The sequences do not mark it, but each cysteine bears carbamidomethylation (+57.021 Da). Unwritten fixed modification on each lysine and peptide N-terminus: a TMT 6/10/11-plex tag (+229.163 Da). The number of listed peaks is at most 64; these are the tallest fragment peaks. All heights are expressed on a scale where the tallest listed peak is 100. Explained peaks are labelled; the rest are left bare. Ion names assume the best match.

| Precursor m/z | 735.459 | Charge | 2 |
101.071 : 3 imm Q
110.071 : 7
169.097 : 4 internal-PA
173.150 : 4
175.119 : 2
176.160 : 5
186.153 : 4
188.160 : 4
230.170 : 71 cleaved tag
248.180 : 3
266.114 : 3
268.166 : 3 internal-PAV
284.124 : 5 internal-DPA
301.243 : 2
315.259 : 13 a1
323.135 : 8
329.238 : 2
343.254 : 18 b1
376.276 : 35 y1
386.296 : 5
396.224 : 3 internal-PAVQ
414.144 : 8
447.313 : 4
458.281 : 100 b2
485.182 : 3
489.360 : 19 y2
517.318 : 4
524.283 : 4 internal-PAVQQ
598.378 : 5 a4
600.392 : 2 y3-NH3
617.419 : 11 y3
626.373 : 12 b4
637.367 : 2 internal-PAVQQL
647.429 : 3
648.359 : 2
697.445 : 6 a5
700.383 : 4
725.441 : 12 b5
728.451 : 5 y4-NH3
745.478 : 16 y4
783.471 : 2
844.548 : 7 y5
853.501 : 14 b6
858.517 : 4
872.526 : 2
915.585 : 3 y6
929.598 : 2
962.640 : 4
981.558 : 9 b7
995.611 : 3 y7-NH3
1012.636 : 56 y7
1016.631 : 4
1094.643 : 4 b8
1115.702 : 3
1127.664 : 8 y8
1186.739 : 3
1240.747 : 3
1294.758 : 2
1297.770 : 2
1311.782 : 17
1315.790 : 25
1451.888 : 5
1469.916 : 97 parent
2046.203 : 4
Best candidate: LDPAVQQLK
Confidence: near certain
Chemical formula: C61[13C]8H118N14[15N]2O18
Calculated mass: 1468.9019 Da
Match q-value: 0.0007
Protein: Keratin, type II cytoskeletal 80 (KRT80, Q6KB66)
Protein positions: 72-80
Taxon: Homo sapiens
Precursor neutral mass: 1468.903 Da
Order not fixed by the main ion series: none

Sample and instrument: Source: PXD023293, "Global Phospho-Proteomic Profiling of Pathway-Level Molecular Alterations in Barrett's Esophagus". The sample was sourced from Homo sapiens. The sample: material: esophageal biopsy; multiplexed: Barrett's esophagus, paired adjacent normal and non-Barrett's control biopsies. The digesting enzyme was trypsin. Data acquired on Q Exactive HF-X. The peak lists were processed by MaxQuant, which moves fragments of known charge to their 1+ m/z.